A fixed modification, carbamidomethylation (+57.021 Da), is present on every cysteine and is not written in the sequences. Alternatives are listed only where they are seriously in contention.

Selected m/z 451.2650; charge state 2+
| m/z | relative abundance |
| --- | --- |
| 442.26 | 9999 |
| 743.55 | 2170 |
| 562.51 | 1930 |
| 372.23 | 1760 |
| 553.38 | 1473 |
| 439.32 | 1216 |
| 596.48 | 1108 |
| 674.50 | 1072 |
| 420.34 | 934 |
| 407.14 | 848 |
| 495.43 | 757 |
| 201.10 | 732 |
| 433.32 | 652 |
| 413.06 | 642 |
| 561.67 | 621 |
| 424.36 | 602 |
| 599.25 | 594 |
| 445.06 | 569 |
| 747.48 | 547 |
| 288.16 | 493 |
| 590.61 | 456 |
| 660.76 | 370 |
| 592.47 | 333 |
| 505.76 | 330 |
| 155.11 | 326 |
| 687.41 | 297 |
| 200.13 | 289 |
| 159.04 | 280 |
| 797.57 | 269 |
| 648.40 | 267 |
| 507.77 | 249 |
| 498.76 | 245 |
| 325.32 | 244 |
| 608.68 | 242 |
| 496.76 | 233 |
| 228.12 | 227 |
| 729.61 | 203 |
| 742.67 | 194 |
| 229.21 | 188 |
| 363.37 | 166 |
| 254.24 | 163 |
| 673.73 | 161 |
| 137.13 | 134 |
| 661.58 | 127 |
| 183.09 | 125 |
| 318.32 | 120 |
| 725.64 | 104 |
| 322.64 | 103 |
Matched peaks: y1+ +K[Label:13C(6)15N(2)] = 155.11; y2+ +V = 254.24; y3+ +A = 325.32; y4+ +V = 424.36; y5+ +A = 495.43; y6+ +T = 596.48; y7+ +F = 743.55; y7++ = 372.23; b2+ +GT = 159.04; b4+ +FT = 407.14; b7+ +AVA = 648.40; b8+ +V = 747.48; b3-H2O+ = 288.16; b8-H2O+ = 729.61; parent-H2O++ = 442.26
Best candidate: GTFTAVAVK[Label:13C(6)15N(2)] (prob. 0.99)
PTMs: a heavy SILAC label on K9
Molecular formula: C35[13C]6H68N8[15N]2O12
Error: -0.6 ppm
Bonds covered: 7 of 8
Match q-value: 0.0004
Order taken from the database: G1-T2

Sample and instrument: Origin (species): Staphylococcus aureus subsp. aureus str. Newman. Sample conditions: strain: Newman; material: cells; medium: chemically defined medium without methionine; treatment: methionine addition after methionine deprivation; dose: 10 mM methionine. Enzymatic digestion was performed using trypsin. Fragments were measured at unit resolution, so match them within 0.5 m/z.